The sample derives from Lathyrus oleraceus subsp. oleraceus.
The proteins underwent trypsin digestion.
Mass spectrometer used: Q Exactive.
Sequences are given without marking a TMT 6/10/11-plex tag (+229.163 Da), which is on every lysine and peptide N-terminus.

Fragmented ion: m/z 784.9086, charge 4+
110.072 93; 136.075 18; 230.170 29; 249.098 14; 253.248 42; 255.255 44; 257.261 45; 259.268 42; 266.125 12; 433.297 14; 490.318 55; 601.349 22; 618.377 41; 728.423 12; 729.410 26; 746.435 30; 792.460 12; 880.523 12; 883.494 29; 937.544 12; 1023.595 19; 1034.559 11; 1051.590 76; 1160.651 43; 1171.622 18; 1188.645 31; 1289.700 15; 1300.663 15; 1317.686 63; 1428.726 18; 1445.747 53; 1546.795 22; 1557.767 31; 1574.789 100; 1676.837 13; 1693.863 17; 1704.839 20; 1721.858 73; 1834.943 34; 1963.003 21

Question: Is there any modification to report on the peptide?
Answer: Nope.

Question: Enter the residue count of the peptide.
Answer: 22 residues long.

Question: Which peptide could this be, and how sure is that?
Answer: {"RFYLAGNHEQEFLQYQHQQGGK": 0.99}

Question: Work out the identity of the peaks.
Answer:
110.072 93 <Imm-H>; 136.075 18 <Imm-Y>; 230.170 29 <tag ion>; 249.098 14 <?>; 253.248 42 <?>; 255.255 44 <?>; 257.261 45 <?>; 259.268 42 <?>; 266.125 12 <int. QH>; 433.297 14 <y(2)+>; 490.318 55 <y(3)+>; 601.349 22 <y(4)-NH3+>; 618.377 41 <y(4)+>; 728.423 12 <?>; 729.410 26 <y(5)-NH3+>; 746.435 30 <y(5)+>; 792.460 12 <b(4)-NH3+>; 880.523 12 <b(5)+>; 883.494 29 <y(6)+>; 937.544 12 <b(6)+>; 1023.595 19 <a(7)+>; 1034.559 11 <b(7)-NH3+>; 1051.590 76 <b(7)+>; 1160.651 43 <a(8)+>; 1171.622 18 <b(8)-NH3+>; 1188.645 31 <b(8)+>; 1289.700 15 <a(9)+>; 1300.663 15 <b(9)-NH3+>; 1317.686 63 <b(9)+>; 1428.726 18 <b(10)-NH3+>; 1445.747 53 <b(10)+>; 1546.795 22 <a(11)+>; 1557.767 31 <b(11)-NH3+>; 1574.789 100 <b(11)+>; 1676.837 13 <?>; 1693.863 17 <a(12)+>; 1704.839 20 <b(12)-NH3+>; 1721.858 73 <b(12)+>; 1834.943 34 <b(13)+>; 1963.003 21 <b(14)+>